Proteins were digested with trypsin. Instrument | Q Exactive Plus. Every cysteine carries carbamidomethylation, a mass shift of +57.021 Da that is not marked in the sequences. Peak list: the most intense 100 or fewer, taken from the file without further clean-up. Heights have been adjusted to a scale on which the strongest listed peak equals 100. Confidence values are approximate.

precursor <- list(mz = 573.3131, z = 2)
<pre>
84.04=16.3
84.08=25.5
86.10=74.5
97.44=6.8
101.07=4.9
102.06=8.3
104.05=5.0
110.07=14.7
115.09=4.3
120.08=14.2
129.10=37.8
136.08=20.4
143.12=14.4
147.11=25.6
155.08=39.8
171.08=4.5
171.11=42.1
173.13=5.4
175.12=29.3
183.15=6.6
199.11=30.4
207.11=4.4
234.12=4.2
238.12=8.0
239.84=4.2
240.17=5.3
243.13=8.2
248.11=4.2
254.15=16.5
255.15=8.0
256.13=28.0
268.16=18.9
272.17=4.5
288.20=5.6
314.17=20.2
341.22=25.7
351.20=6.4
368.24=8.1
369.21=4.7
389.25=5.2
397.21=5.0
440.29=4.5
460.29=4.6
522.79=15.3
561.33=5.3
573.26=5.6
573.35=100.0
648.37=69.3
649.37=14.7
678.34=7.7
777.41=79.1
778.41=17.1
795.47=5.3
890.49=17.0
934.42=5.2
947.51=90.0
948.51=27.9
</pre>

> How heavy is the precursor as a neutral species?
By the relation M = (m/z − 1.00728) × 2, M is 1144.612 Da.

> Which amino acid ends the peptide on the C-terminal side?
R (arginine).

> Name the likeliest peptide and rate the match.
#1 TPGLESTATIR | 99%

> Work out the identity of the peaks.
imm. E-H2O	84.04
imm. L/I	86.10
imm. E	102.06
internal PG	155.08
a2+	171.11
y1+	175.12
b2+	199.11
b3-H2O+	238.12
internal LE	243.13
b3+	256.13
internal PGL	268.16
y2+	288.20
a4+	341.22
b4-H2O+	351.20
b4+	369.21
y3+	389.25
internal PGLE	397.21
y4+	460.29
y10++	522.79
y5+	561.33
y6+	648.37
y6+ M+1	649.37
y7+	777.41
y7+ M+1	778.41
y8+	890.49
y9+	947.51
y9+ M+1	948.51